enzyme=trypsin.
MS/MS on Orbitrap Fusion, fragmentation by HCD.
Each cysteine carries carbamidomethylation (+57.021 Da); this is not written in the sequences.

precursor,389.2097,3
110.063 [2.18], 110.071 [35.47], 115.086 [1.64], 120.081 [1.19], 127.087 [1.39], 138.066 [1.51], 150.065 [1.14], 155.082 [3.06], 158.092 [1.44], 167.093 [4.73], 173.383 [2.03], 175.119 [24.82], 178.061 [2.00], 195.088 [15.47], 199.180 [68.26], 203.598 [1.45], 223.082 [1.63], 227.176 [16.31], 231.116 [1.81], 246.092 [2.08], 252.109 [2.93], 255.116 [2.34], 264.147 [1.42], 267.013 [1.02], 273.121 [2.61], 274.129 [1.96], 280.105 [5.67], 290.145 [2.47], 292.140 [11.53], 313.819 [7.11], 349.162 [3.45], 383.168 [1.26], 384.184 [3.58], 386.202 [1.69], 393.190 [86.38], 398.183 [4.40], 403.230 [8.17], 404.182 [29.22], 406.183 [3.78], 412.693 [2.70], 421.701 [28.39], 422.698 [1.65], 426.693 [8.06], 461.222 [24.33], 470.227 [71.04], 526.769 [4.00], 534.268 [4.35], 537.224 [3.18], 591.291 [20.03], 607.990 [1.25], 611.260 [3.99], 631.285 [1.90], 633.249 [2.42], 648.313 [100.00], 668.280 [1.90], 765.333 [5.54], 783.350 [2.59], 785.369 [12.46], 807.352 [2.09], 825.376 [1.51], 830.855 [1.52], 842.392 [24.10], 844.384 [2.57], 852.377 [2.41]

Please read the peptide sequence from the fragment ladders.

For the precursor at m/z 389.2097 in charge state 3+, the neutral mass is 1164.607 Da.

Reading from the C-terminal end, the y series starts at water plus a proton (19.018):
y1 175.119: +156.101 = R
y2 290.145: +115.026 = D
y3 403.230: +113.085 = L/I
y4 534.268: +131.038 = M
y5 591.291: +57.023 = G
y6 648.313: +57.022 = G
y7 785.369: +137.056 = H
y8 842.392: +57.023 = G
From the final y ion to the whole peptide (MH+): 323.22 = residues not identified by this step

What the steps support is [gap 323.22]GHGGMLDR; they leave the rest open. I and L are not distinguished.

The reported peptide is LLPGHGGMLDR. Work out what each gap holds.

Gap 323.22 -> LLP (323.221)
Its calculated mass is 1164.607 Da, and the precursor gives 1164.607.

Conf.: near certain
Annotation: 110.071 (imm H) | 127.087 (internal PG-CO) | 155.082 (internal PG) | 158.092 (y1-NH3) | 167.093 (internal GH-CO) | 175.119 (y1) | 195.088 (internal GH) | 199.180 (a2) | 227.176 (b2) | 246.092 (internal GGM) | 252.109 (internal GHG) | 273.121 (y2-NH3) | 290.145 (y2) | 292.140 (internal PGH) | 313.819 (y9 3+) | 349.162 (internal PGHG) | 384.184 (y7-H2O 2+) | 386.202 (y3-NH3) | 393.190 (y7 2+) | 403.230 (y3) | 406.183 (internal PGHGG) | 412.693 (y8-H2O 2+) | 421.701 (y8 2+) | 461.222 (y9-H2O 2+) | 470.227 (y9 2+) | 526.769 (y10 2+) | 534.268 (y4) | 537.224 (internal PGHGGM) | 591.291 (y5) | 631.285 (y6-NH3) | 648.313 (y6) | 785.369 (y7) | 842.392 (y8)